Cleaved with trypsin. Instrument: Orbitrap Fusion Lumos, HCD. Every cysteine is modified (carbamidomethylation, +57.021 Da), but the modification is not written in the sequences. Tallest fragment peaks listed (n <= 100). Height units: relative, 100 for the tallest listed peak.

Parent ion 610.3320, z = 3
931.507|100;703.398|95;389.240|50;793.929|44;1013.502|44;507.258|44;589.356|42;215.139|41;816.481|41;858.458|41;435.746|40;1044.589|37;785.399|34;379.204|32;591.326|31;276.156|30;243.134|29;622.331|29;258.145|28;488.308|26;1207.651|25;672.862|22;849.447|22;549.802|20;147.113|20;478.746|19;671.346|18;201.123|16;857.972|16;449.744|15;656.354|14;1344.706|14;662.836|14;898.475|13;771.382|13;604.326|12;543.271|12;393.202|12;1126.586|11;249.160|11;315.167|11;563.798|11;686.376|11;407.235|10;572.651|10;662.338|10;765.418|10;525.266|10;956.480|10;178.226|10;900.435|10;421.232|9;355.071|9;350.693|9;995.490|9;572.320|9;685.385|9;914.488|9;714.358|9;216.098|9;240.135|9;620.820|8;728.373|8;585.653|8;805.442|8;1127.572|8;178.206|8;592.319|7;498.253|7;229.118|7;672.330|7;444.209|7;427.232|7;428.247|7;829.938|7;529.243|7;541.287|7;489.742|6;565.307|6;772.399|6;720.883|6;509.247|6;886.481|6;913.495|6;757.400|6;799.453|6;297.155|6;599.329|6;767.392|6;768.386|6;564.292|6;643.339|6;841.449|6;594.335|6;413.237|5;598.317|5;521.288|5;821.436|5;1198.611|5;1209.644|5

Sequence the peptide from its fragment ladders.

Precursor (3+) at m/z 610.3320: neutral mass 1827.974 Da.

Starting from water plus a proton (19.018), the y series reads from the C-terminus:
y1 147.113: +128.095 = K
y2 276.156: +129.043 = E
y3 389.240: +113.084 = L/I
y4 488.308: +99.068 = V
y5 589.356: +101.048 = T
y6 703.398: +114.042 = N
y7 816.481: +113.083 = L/I
y8 931.507: +115.026 = D
y9 1044.589: +113.082 = L/I
y10 1207.651: +163.062 = Y
y11 1344.706: +137.055 = H
From the last y ion to the whole peptide (MH+): 484.28 = an open gap

b ladder, starting at 1.007 for a proton, read from the N-terminus:
b2 243.134: +242.127 = a gap that could be E + L/I, or K + N
b? 622.331: +379.197 = an open gap
b? 785.399: +163.068 = Y
b? 898.475: +113.076 = L/I
b? 1013.502: +115.027 = D
b? 1126.586: +113.084 = L/I

b 243.134 plus y 1344.706 differs from the neutral mass plus two protons by 242.15 = a gap that could be K + N

These steps get as far as <gap 242.127><gap 242.15>HYLDLNTVLEK, leaving the gaps open. L stands for leucine or isoleucine, which have the same mass.

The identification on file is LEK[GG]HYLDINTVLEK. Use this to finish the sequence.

LE weighs 242.127, for the gap of 242.127.
K[GG] weighs 242.138, for the gap of 242.15.
Whole peptide: calculated 1827.973 Da, measured 1827.974.

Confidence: 99%
Marked peaks: 147.113 y1+, 276.156 y2+, 389.240 y3+, 488.308 y4+, 589.356 y5+, 703.398 y6+, 816.481 y7+, 931.507 y8+, 1044.589 y9+, 1207.651 y10+, 604.326 y10++, 1344.706 y11+, 672.862 y11++, 793.929 y12++, 858.458 y13++, 243.134 b2+, 622.331 b4+, 785.399 b5+, 393.202 b5++, 898.475 b6+, 449.744 b6++, 1013.502 b7+, 507.258 b7++, 1126.586 b8+, 563.798 b8++, 620.820 b9++, 671.346 b10++, 720.883 b11++, 258.145 y2-H2O+, 572.320 y5-NH3+, 685.385 y6-H2O+, 686.376 y6-NH3+, 799.453 y7-NH3+, 913.495 y8-H2O+, 914.488 y8-NH3+, 849.447 y13-H2O++, 767.392 b5-H2O+, 995.490 b7-H2O+, 498.253 b7-H2O++, 662.338 b10-H2O++, 662.836 b10-NH3++, 215.139 a2+, 594.335 a4+, 757.400 a5+, 201.123 int. TV, 216.098 int. NT, 229.118 int. LD, 297.155 int. NTV-H2O, 315.167 int. NTV, 428.247 int. INTV, 444.209 int. DINT, 509.247 int. EK[GG]H, 529.243 int. HYLD, 543.271 int. K[GG]HY, 656.354 int. K[GG]HYL